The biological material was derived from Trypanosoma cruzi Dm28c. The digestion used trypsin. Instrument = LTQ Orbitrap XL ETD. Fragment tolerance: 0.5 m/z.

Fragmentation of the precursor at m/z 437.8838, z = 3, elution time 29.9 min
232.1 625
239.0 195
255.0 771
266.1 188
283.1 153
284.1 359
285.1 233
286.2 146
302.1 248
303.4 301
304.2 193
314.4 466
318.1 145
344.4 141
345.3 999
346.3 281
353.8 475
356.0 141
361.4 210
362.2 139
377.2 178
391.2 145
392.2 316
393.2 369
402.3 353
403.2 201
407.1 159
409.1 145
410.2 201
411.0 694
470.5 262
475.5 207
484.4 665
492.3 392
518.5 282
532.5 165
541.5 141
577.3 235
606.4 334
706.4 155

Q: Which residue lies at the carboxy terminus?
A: It is arginine (R).

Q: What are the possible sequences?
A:
1) M[+15.9949]KETAENFLGR	high

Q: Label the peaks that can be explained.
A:
y2	232.1
y3	345.3
b6^2	353.8
a3	377.2
b7^2	411.0
b8^2	484.4
y4	492.3
b5	577.3
y5	606.4
b6	706.4